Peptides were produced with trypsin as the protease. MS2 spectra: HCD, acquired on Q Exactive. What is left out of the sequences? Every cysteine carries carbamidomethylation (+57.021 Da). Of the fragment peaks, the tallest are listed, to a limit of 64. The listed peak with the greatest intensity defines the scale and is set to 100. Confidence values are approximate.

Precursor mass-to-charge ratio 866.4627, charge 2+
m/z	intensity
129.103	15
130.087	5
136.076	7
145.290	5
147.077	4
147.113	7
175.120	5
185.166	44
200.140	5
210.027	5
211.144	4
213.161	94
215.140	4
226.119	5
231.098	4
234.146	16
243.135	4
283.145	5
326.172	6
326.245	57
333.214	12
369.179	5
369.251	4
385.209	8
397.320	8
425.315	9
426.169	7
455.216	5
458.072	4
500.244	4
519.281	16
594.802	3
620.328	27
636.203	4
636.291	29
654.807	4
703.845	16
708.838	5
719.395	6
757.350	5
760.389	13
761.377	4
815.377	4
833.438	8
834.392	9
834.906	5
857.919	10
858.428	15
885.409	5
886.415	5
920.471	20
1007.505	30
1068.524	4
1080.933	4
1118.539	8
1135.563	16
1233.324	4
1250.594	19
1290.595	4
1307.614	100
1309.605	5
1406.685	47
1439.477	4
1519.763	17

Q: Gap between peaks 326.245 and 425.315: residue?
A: The observed gap, 99.070, agrees with the residue mass of valine (V), 99.068.

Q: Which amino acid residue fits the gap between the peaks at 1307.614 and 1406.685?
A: The residue matching the gap of 99.071 is valine (V), residue mass 99.068.

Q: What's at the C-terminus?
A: K, lysine.

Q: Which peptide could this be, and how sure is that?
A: {"IVIVGDQSSNVTGEVSK": "99%"}

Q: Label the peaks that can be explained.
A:
m/z 147.113: y1
m/z 234.146: y2
m/z 333.214: y3
m/z 519.281: y5
m/z 620.328: y6
m/z 719.395: y7
m/z 833.438: y8
m/z 920.471: y9
m/z 1007.505: y10
m/z 1135.563: y11
m/z 1250.594: y12
m/z 1307.614: y13
m/z 1406.685: y14
m/z 703.845: y14++
m/z 1519.763: y15
m/z 760.389: y15++
m/z 213.161: b2
m/z 326.245: b3
m/z 425.315: b4
m/z 129.103: y1-H2O
m/z 130.087: y1-NH3
m/z 1118.539: y11-NH3
m/z 1290.595: y13-NH3
m/z 185.166: a2
m/z 397.320: a4
m/z 369.251: int(VIVG)
m/z 385.209: int(IVGD)

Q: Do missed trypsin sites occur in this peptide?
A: There are none.

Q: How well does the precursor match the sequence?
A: The calculated value is m/z 866.4598, and the resulting error is +3.3 ppm.

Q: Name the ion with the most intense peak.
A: m/z 1307.614 corresponds to y13, i.e. the last 13 residues (GDQSSNVTGEVSK), charge 1+.

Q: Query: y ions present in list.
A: y1, y2, y3, y5, y6, y7, y8, y9, y10, y11, y12, y13, y14 and y15.